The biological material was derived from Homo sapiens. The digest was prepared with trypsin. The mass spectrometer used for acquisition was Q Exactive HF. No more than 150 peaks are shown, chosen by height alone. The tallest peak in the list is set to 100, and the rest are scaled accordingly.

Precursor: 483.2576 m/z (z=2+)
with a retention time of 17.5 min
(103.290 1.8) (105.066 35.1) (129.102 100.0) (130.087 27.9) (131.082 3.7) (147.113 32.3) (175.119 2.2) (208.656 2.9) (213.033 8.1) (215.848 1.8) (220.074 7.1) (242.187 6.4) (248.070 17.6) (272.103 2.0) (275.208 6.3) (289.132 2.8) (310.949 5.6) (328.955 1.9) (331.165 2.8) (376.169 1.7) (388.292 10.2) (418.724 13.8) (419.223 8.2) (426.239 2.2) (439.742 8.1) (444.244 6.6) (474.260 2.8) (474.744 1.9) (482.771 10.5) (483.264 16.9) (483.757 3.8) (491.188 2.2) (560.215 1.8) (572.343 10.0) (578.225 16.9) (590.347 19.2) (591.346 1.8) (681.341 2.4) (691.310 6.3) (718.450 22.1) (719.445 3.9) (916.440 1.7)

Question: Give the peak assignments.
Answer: 147.113 = y1+ +K | 275.208 = y2+ +K | 388.292 = y3+ +L | 590.347 = y5+ +SD | 718.450 = y6+ +K | 439.742 = y7++ +C[Carbamidomethyl] | 248.070 = b2+ +SC[Carbamidomethyl] | 376.169 = b3+ +K | 578.225 = b5+ +SD | 691.310 = b6+ +L | 129.102 = y1-H2O+ | 130.087 = y1-NH3+ | 572.343 = y5-H2O+ | 560.215 = b5-H2O+ | 220.074 = a2+ | 474.744 = precursor-NH3++ | 242.187 = int(LK) | 289.132 = int(C[Carbamidomethyl]K) | 444.244 = int(KSDL) | 591.346 = y5+ isotope

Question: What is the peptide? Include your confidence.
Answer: SC[Carbamidomethyl]KSDLKK
Certainty: 0.99

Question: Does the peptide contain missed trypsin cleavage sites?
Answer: 2 skipped, after K3 and K7.

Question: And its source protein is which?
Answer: Golgi apparatus protein 1 (GLG1, Q92896), residues 375 to 382.

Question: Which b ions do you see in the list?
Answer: b2, b3, b5 and b6.

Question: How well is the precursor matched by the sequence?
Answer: Compared with the calculated m/z (483.2579), the error amounts to -0.5 ppm.